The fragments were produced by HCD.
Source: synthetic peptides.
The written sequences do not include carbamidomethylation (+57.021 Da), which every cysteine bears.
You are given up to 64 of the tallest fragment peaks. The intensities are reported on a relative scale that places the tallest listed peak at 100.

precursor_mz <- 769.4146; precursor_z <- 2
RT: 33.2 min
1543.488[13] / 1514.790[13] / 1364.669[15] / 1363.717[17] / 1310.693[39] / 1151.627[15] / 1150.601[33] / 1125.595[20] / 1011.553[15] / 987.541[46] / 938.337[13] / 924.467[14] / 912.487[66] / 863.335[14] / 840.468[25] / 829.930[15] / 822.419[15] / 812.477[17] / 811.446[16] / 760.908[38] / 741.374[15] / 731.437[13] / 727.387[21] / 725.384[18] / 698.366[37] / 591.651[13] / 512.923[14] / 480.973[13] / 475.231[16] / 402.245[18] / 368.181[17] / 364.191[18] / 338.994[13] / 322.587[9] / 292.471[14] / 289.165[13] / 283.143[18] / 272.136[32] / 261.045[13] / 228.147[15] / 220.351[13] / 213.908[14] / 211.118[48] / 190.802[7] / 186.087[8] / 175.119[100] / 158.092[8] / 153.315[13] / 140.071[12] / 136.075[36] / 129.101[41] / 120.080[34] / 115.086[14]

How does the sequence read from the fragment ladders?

Given a precursor m/z of 769.4146 and a charge of 2+, the neutral mass equals 1536.815 Da.

y series, C-terminal residue first, counted from water plus a proton (19.018):
y1 175.119: +156.101 = R
y2 289.165: +114.046 = N
y? 698.366: +409.201 = an unresolved gap
y? 811.446: +113.080 = L/I
y? 912.487: +101.041 = T
y? 1011.553: +99.066 = V
y? 1125.595: +114.042 = N
y? 1310.693: +185.098 = a gap (could be A + N, or G + K, or G + Q, in either order)
Gap between the last y ion and the whole peptide (MH+): 227.13 = a gap (could be A + R, or L/I + N, or Q + V, in either order)

Reading the b ions from the N-terminus, with a proton (1.007) as the start:
b2 228.147: +227.140 = a gap (could be A + R, or L/I + N, or Q + V, in either order)
b? 727.387: +499.240 = an unresolved gap
b? 840.468: +113.081 = L/I
b? 987.541: +147.073 = F
b? 1150.601: +163.060 = Y
b? 1363.717: +213.116 = a gap (could be G + R, or N + V, in either order)
Last b ion to whole peptide (MH+, less water): 156.09 = R

Joining the ladders at b 1150.601 and y 289.165: 99.06 = V

These steps get as far as <227.140><185.098>NVTLFYVNR, leaving the gaps open. Read L as L or I.

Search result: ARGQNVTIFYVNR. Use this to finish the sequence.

227.140: AR, 227.138 by calculation
185.098: GQ, 185.080 by calculation
Peptide mass: 1536.816 Da (calculated).

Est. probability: 0.99
Labelled peaks: 175.119 -> y1 | 289.165 -> y2 | 698.366 -> y5 | 811.446 -> y6 | 912.487 -> y7 | 1011.553 -> y8 | 1125.595 -> y9 | 1310.693 -> y11 | 228.147 -> b2 | 727.387 -> b7 | 364.191 -> b7^2 | 840.468 -> b8 | 987.541 -> b9 | 1150.601 -> b10 | 1363.717 -> b12 | 158.092 -> y1-NH3 | 272.136 -> y2-NH3 | 725.384 -> y12-NH3^2 | 211.118 -> b2-NH3 | 812.477 -> a8 | 760.908 -> precursor-NH3^2 | 186.087 -> GQ internal | 120.080 -> imm(F) | 136.075 -> imm(Y)